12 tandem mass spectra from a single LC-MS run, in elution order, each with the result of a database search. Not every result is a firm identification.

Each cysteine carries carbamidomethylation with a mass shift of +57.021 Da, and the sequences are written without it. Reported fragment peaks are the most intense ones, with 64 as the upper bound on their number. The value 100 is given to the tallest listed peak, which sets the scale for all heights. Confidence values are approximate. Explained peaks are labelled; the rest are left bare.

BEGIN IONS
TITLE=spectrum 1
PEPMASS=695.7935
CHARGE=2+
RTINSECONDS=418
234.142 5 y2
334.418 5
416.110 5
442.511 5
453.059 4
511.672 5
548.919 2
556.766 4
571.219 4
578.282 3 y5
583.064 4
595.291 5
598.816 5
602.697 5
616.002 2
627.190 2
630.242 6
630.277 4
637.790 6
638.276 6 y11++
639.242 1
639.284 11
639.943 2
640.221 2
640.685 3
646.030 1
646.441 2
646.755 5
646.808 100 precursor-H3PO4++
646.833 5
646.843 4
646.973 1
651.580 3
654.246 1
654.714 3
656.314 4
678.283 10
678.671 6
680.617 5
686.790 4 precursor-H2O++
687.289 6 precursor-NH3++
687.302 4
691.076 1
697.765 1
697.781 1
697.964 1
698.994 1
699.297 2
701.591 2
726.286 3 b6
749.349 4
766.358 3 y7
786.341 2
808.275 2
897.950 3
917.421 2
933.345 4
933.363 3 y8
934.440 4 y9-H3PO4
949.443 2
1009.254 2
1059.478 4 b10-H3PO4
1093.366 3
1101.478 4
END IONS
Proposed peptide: DSRVS(+79.97)TSSQESK 0.85; alternatively DS(+79.97)RVSTSSQESK 0.10
The site of the modification is ambiguous.
Mods: phosphorylation on S5
Bonds covered: 6 of 11
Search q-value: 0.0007
Source protein: Zinc finger CCCH domain-containing protein 14 (ZC3H14, Q6PJT7)
Location: 128-139
Neutral mass: 1389.572 Da

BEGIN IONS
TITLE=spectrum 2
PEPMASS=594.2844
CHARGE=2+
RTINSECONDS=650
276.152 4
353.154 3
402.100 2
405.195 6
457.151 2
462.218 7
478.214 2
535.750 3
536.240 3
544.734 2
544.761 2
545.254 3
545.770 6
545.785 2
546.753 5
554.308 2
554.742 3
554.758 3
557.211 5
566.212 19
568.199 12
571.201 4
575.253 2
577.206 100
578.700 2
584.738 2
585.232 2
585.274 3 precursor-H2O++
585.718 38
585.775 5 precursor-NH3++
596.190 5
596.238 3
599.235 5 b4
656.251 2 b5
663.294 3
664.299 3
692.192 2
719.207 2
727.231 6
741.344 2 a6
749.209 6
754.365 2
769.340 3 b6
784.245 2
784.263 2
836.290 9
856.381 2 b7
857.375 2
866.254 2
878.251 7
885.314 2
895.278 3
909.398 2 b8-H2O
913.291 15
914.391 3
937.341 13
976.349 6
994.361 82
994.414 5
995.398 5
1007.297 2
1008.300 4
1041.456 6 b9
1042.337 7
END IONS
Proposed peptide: Y(+79.97)RAQGISANK 0.90
Mods: phosphorylation on Y1
Bonds covered: 5 of 9
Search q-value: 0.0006
Source protein: Nuclear pore complex protein Nup93 (NUP93, Q8N1F7)
Location: 674-683
Neutral mass: 1186.554 Da

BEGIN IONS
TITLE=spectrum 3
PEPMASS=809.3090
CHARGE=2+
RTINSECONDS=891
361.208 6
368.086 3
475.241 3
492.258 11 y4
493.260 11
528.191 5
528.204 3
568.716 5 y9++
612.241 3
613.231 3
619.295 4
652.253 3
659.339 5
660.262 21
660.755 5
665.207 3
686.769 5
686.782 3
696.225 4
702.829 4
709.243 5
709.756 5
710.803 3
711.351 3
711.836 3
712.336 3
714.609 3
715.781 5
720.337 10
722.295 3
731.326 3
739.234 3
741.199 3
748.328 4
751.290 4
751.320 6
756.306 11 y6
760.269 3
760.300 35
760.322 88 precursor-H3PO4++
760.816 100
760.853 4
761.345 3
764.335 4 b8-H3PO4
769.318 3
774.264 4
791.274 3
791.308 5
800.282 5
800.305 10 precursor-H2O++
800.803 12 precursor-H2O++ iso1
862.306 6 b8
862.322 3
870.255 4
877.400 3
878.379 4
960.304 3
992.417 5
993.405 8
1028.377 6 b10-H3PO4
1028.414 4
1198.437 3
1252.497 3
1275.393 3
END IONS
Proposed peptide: SGSYSGRS(+79.97)PS(+79.97)PYGR 0.65; alternatively SGSYS(+79.97)GRSPS(+79.97)PYGR 0.10; alternatively S(+79.97)GSYSGRSPS(+79.97)PYGR 0.05; alternatively something unlisted 0.20
The site of the modification is ambiguous.
Neutral mass: 1616.603 Da

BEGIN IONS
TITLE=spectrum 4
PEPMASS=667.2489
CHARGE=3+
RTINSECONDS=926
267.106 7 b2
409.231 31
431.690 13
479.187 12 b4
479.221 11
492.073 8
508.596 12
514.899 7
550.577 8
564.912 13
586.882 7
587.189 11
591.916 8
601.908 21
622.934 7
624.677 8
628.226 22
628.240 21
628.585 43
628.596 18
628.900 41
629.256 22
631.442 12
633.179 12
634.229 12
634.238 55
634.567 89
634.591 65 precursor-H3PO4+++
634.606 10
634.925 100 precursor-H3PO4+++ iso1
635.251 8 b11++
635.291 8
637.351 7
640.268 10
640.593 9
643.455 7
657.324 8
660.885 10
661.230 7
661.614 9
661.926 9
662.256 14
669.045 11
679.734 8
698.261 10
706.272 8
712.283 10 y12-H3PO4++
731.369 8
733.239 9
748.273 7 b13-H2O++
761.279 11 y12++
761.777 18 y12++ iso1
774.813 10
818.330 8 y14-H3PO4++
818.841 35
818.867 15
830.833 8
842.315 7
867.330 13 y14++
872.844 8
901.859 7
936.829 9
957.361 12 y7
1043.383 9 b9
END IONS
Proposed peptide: EHPDPGS(+79.97)KDPEEDY(+79.97)PK 0.90
Mods: phosphorylation on S7 and phosphorylation on Y14
Bonds covered: 4 of 15
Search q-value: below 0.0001
Source protein: Set1/Ash2 histone methyltransferase complex subunit ASH2 (ASH2L, Q9UBL3)
Location: 238-253
Neutral mass: 1998.725 Da

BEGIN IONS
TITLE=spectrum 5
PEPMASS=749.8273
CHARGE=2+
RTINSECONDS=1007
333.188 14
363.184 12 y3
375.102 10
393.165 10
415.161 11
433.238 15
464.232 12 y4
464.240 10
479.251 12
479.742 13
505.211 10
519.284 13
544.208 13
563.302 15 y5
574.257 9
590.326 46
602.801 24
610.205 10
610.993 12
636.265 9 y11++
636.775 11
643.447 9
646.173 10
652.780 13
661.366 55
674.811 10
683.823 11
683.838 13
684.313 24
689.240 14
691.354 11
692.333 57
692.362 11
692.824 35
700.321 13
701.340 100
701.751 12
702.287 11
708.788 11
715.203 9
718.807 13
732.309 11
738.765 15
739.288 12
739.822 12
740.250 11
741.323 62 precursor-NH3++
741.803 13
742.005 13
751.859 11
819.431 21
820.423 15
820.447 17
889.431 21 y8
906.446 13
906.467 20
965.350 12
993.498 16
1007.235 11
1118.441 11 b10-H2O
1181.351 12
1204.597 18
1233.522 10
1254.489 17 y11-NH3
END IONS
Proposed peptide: LNQSS(+79.97)PDNVTDTK 0.60; alternatively LNQS(+79.97)SPDNVTDTK 0.30
The site of the modification is ambiguous.
Source protein: Calmodulin-regulated spectrin-associated protein 2 (CAMSAP2, Q08AD1)
Location: 595-607
Neutral mass: 1497.640 Da

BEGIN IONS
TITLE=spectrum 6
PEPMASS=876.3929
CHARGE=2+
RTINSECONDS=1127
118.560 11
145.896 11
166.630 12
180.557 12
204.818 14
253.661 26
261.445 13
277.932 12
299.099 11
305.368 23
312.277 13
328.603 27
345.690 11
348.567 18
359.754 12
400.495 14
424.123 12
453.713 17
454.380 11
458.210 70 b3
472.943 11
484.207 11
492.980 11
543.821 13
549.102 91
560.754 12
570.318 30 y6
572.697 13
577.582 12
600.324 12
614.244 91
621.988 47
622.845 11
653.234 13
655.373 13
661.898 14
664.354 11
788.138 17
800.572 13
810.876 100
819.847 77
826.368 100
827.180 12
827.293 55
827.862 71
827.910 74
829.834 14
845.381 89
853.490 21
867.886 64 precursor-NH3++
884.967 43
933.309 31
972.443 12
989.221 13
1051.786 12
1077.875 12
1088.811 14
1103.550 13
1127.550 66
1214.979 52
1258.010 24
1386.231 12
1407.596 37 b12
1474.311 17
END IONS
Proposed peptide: RWDQTADQT(+79.97)PGATPK 0.30; alternatively RWDQT(+79.97)ADQTPGATPK 0.30; alternatively something unlisted 0.40
The site of the modification is ambiguous.
Neutral mass: 1750.771 Da

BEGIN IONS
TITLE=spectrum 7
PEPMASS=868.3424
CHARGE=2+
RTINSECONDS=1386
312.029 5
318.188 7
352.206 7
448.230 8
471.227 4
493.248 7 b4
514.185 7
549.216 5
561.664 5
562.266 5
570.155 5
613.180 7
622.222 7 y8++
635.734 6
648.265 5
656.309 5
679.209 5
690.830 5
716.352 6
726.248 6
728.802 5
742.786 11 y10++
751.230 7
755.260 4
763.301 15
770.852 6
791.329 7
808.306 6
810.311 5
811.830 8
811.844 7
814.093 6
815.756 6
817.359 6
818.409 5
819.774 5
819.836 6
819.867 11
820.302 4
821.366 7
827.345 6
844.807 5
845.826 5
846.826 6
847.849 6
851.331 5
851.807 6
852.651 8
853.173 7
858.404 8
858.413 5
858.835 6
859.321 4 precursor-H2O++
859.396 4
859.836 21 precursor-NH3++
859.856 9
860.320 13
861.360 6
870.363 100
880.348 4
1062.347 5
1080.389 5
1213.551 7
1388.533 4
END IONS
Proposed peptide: NHQLY(+79.97)CNDCYLR 0.30; alternatively NHQLYCNDCY(+79.97)LR 0.30; alternatively something unlisted 0.40
The site of the modification is ambiguous.
Neutral mass: 1734.670 Da

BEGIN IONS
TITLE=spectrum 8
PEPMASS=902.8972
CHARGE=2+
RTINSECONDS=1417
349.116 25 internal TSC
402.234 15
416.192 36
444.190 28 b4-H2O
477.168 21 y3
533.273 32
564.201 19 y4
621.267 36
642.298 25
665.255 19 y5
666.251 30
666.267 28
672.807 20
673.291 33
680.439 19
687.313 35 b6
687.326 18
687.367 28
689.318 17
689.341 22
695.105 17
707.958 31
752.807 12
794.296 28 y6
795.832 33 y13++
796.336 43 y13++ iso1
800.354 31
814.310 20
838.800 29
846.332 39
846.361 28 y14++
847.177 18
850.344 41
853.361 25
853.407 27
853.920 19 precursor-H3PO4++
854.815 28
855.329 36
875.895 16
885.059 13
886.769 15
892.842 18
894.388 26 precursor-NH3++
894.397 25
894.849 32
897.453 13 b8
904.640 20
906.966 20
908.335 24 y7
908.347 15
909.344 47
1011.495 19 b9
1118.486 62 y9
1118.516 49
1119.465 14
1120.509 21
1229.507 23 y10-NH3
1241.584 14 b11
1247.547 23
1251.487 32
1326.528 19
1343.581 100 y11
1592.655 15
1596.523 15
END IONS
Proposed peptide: LTSCPQPLNETSY(+79.97)SK 0.99
Mods: phosphorylation on Y13
Bonds covered: 9 of 14
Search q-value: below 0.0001
Source protein: Transcription factor TFIIIB component B'' homolog (BDP1, A6H8Y1)
Location: 1794-1808
Neutral mass: 1803.780 Da

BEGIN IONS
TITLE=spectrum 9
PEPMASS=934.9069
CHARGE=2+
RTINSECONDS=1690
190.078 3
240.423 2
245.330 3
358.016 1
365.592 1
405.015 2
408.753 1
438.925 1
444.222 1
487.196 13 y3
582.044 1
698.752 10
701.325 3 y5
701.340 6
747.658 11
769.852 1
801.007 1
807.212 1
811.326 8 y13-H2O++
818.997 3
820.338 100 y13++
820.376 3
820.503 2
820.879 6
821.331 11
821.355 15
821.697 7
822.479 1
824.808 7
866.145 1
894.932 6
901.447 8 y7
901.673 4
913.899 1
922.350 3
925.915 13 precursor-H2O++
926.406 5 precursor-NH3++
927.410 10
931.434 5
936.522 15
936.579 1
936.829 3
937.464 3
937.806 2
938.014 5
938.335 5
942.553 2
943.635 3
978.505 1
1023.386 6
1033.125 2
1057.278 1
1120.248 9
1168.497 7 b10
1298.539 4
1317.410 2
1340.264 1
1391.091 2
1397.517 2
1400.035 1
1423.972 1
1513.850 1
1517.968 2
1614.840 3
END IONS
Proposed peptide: TKPPEGY(+79.97)DTVTLY(+79.97)PK 0.85; alternatively something unlisted 0.15
Mods: phosphorylation on Y7 and phosphorylation on Y13
Bonds covered: 4 of 14
Source protein: PDZ and LIM domain protein 3 (PDLIM3, Q53GG5)
Location: 349-363
Neutral mass: 1867.799 Da

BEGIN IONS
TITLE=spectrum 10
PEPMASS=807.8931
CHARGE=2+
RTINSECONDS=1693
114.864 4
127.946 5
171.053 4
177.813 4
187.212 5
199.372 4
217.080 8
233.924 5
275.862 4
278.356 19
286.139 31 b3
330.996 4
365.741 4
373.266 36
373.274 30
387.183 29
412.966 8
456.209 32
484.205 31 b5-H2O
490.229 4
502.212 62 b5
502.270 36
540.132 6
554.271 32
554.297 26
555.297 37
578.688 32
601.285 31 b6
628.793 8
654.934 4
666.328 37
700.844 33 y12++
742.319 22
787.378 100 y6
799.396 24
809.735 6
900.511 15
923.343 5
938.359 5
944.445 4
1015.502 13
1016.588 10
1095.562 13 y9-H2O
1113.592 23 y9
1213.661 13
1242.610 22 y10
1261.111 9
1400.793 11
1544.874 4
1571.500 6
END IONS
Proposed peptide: DVASEVNLTAY(+79.97)KPK 0.90
Mods: phosphorylation on Y11
Bonds covered: 6 of 13
Source protein: ESF1 homolog (ESF1, Q9H501)
Location: 482-495
Neutral mass: 1613.772 Da

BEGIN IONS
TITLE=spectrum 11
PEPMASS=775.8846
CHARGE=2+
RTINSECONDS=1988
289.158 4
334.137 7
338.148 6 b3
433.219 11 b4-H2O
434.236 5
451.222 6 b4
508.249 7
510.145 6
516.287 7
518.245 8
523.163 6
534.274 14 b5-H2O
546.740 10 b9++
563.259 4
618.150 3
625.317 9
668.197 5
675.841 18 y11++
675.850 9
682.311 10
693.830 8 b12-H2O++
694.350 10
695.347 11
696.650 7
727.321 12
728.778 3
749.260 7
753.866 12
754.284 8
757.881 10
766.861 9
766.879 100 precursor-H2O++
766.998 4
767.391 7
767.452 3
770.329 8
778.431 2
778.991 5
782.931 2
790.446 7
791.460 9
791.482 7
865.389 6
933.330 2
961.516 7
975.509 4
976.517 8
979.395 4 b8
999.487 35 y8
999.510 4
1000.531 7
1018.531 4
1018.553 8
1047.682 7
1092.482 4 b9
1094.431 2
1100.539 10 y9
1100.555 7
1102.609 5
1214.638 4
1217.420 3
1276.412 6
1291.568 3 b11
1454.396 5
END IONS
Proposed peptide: EAHLTPY(+79.97)SLQAIK 0.98
Mods: phosphorylation on Y7
Bonds covered: 7 of 12
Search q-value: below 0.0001
Source protein: Replication factor C subunit 1 (RFC1, P35251)
Location: 1069-1081
Neutral mass: 1549.755 Da

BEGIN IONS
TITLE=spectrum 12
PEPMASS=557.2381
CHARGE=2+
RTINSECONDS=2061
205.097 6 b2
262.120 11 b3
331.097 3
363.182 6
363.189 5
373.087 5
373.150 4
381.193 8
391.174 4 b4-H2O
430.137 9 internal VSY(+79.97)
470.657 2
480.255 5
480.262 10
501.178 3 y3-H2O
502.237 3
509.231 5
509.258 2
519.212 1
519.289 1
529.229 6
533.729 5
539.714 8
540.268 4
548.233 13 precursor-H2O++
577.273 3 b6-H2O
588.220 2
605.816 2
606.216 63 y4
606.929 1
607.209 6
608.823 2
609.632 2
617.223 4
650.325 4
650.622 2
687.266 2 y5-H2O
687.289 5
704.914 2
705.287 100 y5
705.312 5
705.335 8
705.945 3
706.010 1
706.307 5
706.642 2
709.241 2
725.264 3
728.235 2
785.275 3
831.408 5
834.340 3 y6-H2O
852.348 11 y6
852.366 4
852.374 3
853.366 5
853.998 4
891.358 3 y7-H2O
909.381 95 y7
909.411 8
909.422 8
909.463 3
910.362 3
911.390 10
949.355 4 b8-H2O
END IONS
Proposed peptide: GFGFVSY(+79.97)EK 0.99
Mods: phosphorylation on Y7
Bonds covered: 4 of 8
Source protein: Polyadenylate-binding protein 4 (PABPC4, Q13310)
Location: 232-240
Neutral mass: 1112.462 Da

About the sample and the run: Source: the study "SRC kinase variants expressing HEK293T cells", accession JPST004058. Sample: Homo sapiens. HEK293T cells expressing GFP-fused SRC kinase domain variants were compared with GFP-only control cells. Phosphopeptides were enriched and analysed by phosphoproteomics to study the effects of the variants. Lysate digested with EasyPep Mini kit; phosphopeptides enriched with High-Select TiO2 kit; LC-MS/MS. Sample conditions: strain: HEK293T; material: cell lysate; extract: TiO2 phosphopeptide enrichment. The peptides come from proteins digested with trypsin.